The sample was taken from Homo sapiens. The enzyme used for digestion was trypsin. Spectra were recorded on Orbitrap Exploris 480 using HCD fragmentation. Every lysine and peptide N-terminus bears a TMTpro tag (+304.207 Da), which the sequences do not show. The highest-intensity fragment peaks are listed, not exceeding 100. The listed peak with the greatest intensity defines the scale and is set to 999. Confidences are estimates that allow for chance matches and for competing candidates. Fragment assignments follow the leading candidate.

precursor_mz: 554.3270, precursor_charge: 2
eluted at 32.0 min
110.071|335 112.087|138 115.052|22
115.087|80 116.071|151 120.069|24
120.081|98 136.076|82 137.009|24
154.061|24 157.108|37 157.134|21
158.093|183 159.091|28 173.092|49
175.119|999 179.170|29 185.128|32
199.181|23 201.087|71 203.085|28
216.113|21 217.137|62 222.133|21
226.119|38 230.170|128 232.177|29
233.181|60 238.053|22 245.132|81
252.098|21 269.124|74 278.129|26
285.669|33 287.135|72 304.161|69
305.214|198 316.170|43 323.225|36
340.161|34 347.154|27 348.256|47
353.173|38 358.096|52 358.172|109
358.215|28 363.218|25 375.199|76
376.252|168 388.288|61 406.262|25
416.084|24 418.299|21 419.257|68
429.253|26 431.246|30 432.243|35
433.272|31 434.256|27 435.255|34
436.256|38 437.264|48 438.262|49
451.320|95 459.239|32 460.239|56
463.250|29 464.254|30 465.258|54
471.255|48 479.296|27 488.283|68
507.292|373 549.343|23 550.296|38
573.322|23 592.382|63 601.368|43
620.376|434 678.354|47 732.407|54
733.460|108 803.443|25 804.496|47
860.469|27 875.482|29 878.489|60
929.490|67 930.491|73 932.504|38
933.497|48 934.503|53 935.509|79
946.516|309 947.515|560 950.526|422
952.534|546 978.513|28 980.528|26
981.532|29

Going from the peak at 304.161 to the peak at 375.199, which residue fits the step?
A difference of 71.038 is observed; it matches alanine (A), residue mass 71.037.

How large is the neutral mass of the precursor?
First m/z − 1.00728, then × 2: 1106.639 Da.

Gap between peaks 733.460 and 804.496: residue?
Delta = 71.036; match: alanine (A) (residue mass 71.037).

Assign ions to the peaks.
- 112.087: R-NH3 immonium
- 157.108: y1-H2O
- 158.093: y1-NH3
- 175.119: y1
- 287.135: y2-NH3
- 304.161: y2
- 305.214: intact tag
- 348.256: a1
- 358.172: y3-NH3
- 358.215: int(MII)
- 375.199: y3
- 376.252: b1
- 429.253: int(MIIA)
- 471.255: y4-NH3
- 479.296: a2
- 488.283: y4
- 507.292: b2
- 592.382: a3
- 601.368: y5
- 620.376: b3
- 732.407: y6
- 733.460: b4
- 804.496: b5

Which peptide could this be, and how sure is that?
AMIIAER
Estimated confidence: very high, 99%

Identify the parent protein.
Small ribosomal subunit protein mS34 (MRPS34, P82930), residues 172 to 178.

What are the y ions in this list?
y1, y2, y3, y4, y5 and y6.

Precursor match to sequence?
Compared with the calculated m/z (554.3294), the error amounts to -4.3 ppm.